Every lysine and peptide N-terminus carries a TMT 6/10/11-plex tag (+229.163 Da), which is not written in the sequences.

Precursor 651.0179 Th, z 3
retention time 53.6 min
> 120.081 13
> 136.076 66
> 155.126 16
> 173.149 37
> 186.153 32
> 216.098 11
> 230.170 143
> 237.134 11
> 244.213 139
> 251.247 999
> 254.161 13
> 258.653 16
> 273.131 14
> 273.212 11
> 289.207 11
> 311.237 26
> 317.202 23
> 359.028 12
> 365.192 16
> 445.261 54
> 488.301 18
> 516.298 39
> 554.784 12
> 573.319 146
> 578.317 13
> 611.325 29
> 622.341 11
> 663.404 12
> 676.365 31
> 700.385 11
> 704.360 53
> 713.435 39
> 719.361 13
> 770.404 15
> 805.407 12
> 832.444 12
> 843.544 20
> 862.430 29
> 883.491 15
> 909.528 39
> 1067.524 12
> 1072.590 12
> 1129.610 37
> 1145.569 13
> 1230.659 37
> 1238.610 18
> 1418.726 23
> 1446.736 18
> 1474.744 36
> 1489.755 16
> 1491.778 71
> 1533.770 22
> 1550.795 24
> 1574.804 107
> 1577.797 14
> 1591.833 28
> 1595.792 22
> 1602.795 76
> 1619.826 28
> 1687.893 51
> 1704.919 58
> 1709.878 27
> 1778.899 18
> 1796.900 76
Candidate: SQAGMTGYGRPRQIIS
Conf.: very strong
Molecular formula: C80[13C]4H140N25[15N]O25S; Bonds covered: 10 of 15; Protein: Transgelin (TAGLN, Q01995); Protein positions: 186-201; Observed mass: 1950.032 Da; Termini: one end was not made by the enzyme
Interpreted peaks: 713.435 [y(6)+] | 317.202 [b(1)+] | 445.261 [b(2)+] | 516.298 [b(3)+] | 573.319 [b(4)+] | 704.360 [b(5)+] | 805.407 [b(6)+] | 862.430 [b(7)+] | 1238.610 [b(10)+] | 1491.778 [b(12)+] | 1619.826 [b(13)+] | 909.528 [y(8)-NH3+] | 1072.590 [y(9)-NH3+] | 1129.610 [y(10)-NH3+] | 1230.659 [y(11)-NH3+] | 1418.726 [y(13)-NH3+] | 1489.755 [y(14)-NH3+] | 1474.744 [b(12)-NH3+] | 1602.795 [b(13)-NH3+] | 289.207 [a(1)+] | 488.301 [a(3)+] | 676.365 [a(5)+] | 1591.833 [a(13)+] | 136.076 [Imm-Y] | 230.170 [whole tag]

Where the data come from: This one is from Homo sapiens. Experimental condition: material: colon tissue (tumor and matched normal adjacent tissue); clinical group: colorectal cancer patient; extract: MHC class I immunoprecipitation (W6/32); tmt channels: normal adjacent tissue (126) and tumor (127N). Protein cleavage by trypsin. Instrument used: Orbitrap Exploris 480.